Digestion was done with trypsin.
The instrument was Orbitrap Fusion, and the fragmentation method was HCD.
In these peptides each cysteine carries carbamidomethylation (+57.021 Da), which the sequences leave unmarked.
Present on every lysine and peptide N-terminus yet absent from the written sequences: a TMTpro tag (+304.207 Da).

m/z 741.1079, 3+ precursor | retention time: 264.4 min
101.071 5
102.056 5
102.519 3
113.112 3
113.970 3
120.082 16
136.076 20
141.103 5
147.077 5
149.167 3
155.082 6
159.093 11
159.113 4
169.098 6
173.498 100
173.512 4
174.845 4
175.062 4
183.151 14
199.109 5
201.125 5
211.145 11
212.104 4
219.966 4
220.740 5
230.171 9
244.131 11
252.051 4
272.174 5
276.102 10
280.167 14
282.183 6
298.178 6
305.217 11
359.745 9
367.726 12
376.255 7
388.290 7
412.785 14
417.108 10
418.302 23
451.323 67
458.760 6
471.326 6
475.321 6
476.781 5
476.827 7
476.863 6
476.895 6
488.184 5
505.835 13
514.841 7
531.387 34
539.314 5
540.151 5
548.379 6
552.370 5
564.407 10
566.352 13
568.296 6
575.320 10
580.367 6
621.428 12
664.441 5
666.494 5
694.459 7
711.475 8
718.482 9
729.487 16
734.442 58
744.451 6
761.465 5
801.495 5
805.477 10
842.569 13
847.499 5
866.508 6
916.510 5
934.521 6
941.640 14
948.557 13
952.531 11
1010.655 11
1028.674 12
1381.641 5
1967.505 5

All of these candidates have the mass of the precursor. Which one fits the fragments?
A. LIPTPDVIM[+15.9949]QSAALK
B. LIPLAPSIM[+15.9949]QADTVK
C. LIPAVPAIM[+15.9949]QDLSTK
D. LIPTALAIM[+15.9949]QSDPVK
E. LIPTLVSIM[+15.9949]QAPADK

E, i.e. LIPTLVSIM[+15.9949]QAPADK. Tally of matched b and y ions: 5 for A, 3 for B, 4 for C, 4 for D and 11 for E.

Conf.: very high
Peak assignments: imm(Q) = 101.071, intact tag = 305.217, y4^2 = 367.726, b1 = 418.302, y1 = 451.323, y6-NH3^2 = 458.760, b2 = 531.387, y2 = 566.352, b4-H2O = 711.475, b4 = 729.487, y4 = 734.442, y5 = 805.477, b5 = 842.569, y6-NH3 = 916.510, b6 = 941.640, b7-H2O = 1010.655, b7 = 1028.674